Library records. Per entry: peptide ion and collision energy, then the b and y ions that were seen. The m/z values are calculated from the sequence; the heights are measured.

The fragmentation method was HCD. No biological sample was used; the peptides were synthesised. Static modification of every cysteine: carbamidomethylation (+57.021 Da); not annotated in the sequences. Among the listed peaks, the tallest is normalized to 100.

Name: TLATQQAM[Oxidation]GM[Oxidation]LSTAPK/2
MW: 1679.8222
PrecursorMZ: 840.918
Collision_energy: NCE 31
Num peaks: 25
147.113 8 y1
215.139 70 b2
244.166 100 y2
286.176 41 b3
315.203 27 y3
387.224 21 b4
416.250 22 y4
503.282 29 y5
515.282 9 b5
519.752 3 y10++
583.781 3 y11++
616.366 22 y6
643.341 9 b6
647.810 8 y12++
698.334 10 y13++
714.378 4 b7
763.402 6 y7
820.423 48 y8
967.459 39 y9
1038.496 70 y10
1065.470 2 b10
1166.554 39 y11
1294.613 12 y12
1395.661 7 y13
1466.698 3 y14

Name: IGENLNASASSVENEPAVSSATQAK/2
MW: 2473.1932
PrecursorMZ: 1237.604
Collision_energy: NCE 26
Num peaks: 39
147.113 2 y1
218.150 7 y2
346.208 10 y3
414.198 14 b4
447.256 15 y4
518.293 8 y5
527.282 12 b5
605.325 18 y6
641.325 11 b6
692.357 64 y7
712.362 18 b7
791.426 15 y8
799.394 8 b8
862.463 5 y9
870.432 16 b9
957.464 9 b10
959.516 100 y10
1031.008 3 y21++
1044.496 6 b11
1088.030 2 y22++
1088.558 23 y11
1143.564 13 b12
1152.551 2 y23++
1181.062 2 y24++
1202.601 25 y12
1272.607 9 b13
1331.644 45 y13
1386.650 10 b14
1430.712 16 y14
1515.692 31 b15
1517.744 22 y15
1604.776 38 y16
1675.813 20 y17
1683.782 5 b17
1762.845 30 y18
1782.850 12 b18
1833.882 13 y19
1869.882 2 b19
1947.925 12 y20

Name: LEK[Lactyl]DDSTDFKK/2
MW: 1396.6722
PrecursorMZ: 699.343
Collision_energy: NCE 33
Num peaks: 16
147.113 37 y1
243.134 34 b2
275.208 27 y2
422.276 43 y3
443.250 28 b3
537.303 17 y4
558.277 7 b4
578.280 42 y9++
638.351 10 y5
642.801 10 y10++
725.383 35 y6
840.410 50 y7
955.437 100 y8
976.411 3 b8
1155.553 89 y9
1284.595 16 y10